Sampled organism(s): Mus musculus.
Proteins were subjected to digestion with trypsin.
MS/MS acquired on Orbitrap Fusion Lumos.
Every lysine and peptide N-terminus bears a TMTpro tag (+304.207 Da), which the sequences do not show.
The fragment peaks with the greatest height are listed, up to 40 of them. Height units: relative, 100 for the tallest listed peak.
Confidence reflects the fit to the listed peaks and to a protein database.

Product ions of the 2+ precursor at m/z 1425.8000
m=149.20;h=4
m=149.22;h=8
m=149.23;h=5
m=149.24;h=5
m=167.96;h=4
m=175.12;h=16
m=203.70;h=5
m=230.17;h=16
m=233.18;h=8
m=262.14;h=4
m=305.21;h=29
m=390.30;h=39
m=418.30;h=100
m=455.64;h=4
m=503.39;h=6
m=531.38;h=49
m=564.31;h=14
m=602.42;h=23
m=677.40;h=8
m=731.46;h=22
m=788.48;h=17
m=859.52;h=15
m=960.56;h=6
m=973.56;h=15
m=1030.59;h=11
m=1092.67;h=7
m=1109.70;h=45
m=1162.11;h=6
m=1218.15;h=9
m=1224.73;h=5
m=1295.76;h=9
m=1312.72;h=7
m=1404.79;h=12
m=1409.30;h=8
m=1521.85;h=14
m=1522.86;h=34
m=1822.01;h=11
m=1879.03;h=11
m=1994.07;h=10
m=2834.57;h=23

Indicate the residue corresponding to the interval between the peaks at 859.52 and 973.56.
The gap comes to 114.04. The residue that fits is asparagine (N), residue mass 114.04.

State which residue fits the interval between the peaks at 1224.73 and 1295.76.
The gap amounts to 71.03; the matching residue is alanine (A) at residue mass 71.04.

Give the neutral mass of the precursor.
2849.585 Da; that is (m/z − 1.00728) times 2.

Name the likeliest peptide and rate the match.
IIAEGANGPTTPEADKIFLER (99%)

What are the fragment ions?
ion	m/z
y1	175.12
whole tag	305.21
a1	390.30
b1	418.30
a2	503.39
b2	531.38
y4	564.31
b3	602.42
y5	677.40
b4	731.46
b5	788.48
b6	859.52
b7	973.56
b8	1030.59
y6-NH3	1092.67
y6	1109.70
y7	1224.73
y8	1295.76
y10	1521.85

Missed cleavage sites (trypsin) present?
Yes: after K16 (1 in all).

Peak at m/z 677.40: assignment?
m/z 677.40 corresponds to y5, i.e. the last 5 residues (IFLER), charge 1+.

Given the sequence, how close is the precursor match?
Against the calculated m/z of 1425.7965, the error is +2.5 ppm.

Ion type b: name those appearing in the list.
b1, b2, b3, b4, b5, b6, b7 and b8.